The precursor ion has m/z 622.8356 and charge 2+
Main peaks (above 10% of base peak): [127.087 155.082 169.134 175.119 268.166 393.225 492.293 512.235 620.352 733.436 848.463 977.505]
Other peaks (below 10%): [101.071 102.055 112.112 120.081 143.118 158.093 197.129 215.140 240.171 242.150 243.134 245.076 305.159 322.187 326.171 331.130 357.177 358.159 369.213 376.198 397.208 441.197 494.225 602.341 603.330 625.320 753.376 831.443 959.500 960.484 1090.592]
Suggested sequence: (+26.02)-AGLEDLQVAFR - 90%
Modifications: an acetaldehyde adduct on the N-terminus
Theoretical neutral mass: 1243.6561 Da
Error: +0.5 ppm
Share of listed intensity explained: 90%
Backbone bonds with an ion: 9 of 10
Source protein: Calmodulin-like protein 5 (CALML5, Q9NZT1)
Measured neutral mass: 1243.657 Da
Order not shown by the fragments: A1-G2
Interpreted peaks: 101.071 Q immonium, 102.055 E immonium, 120.081 F immonium, 127.087 a2, 155.082 b2, 158.093 y1-NH3, 175.119 y1, 215.140 internal LE-CO, 240.171 a3, 242.150 internal LQ, 243.134 internal LE, 245.076 internal ED, 268.166 b3, 305.159 y2-NH3, 322.187 y2, 357.177 internal DLQ, 358.159 internal LED, 369.213 a4, 376.198 y3-NH3, 393.225 y3, 397.208 b4, 492.293 y4, 494.225 b5-H2O, 512.235 b5, 603.330 y5-NH3, 620.352 y5, 625.320 b6, 733.436 y6, 753.376 b7, 831.443 y7-NH3, 848.463 y7, 959.500 y8-H2O, 960.484 y8-NH3, 977.505 y8, 1090.592 y9

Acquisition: Origin (species): Homo sapiens. Sample details: material: skin stratum corneum (tape strip); clinical group: actinic keratosis lesion. Proteins were cut into peptides with trypsin. Fragmentation by HCD; spectra measured on Q Exactive.